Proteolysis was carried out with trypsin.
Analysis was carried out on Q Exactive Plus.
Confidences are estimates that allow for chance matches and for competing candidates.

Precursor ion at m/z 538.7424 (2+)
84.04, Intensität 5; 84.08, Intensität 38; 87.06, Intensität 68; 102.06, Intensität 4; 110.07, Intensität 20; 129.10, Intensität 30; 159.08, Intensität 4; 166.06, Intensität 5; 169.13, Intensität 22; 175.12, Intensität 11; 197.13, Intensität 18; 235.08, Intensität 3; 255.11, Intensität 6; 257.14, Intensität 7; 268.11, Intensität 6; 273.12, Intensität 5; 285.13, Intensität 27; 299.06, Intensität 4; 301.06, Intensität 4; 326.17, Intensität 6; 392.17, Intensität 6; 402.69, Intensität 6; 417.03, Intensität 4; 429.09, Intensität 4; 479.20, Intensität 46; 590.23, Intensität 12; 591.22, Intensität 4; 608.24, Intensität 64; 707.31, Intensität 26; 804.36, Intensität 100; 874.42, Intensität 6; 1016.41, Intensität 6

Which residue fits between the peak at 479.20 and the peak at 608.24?
For a gap of 129.04, the match is glutamate (E), with residue mass 129.04.

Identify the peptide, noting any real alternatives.
ASNPVESGC[Carbamidomethyl]R [99%]

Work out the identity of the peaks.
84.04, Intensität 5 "imm(E-H2O)"; 84.08, Intensität 38 "none"; 87.06, Intensität 68 "imm(N)"; 102.06, Intensität 4 "imm(E)"; 110.07, Intensität 20 "none"; 129.10, Intensität 30 "none"; 159.08, Intensität 4 "b2"; 166.06, Intensität 5 "none"; 169.13, Intensität 22 "int. PV-CO"; 175.12, Intensität 11 "y1"; 197.13, Intensität 18 "int. PV"; 235.08, Intensität 3 "none"; 255.11, Intensität 6 "b3-H2O"; 257.14, Intensität 7 "none"; 268.11, Intensität 6 "none"; 273.12, Intensität 5 "b3"; 285.13, Intensität 27 "none"; 299.06, Intensität 4 "none"; 301.06, Intensität 4 "none"; 326.17, Intensität 6 "int. PVE"; 392.17, Intensität 6 "y3"; 402.69, Intensität 6 "y7 2+"; 417.03, Intensität 4 "none"; 429.09, Intensität 4 "none"; 479.20, Intensität 46 "y4"; 590.23, Intensität 12 "y5-H2O"; 591.22, Intensität 4 "y5-NH3"; 608.24, Intensität 64 "y5"; 707.31, Intensität 26 "y6"; 804.36, Intensität 100 "y7"; 874.42, Intensität 6 "none"; 1016.41, Intensität 6 "none"

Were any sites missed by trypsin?
No missed sites.

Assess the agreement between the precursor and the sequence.
Since the calculated m/z is 538.7431, the error works out to -1.3 ppm.

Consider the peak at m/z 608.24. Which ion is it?
m/z 608.24 represents y5, namely the last 5 residues (ESGCR), charge 1+.

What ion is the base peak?
m/z: 804.36 | Ion: y7 | Description: the last 7 residues (PVESGCR), charge 1+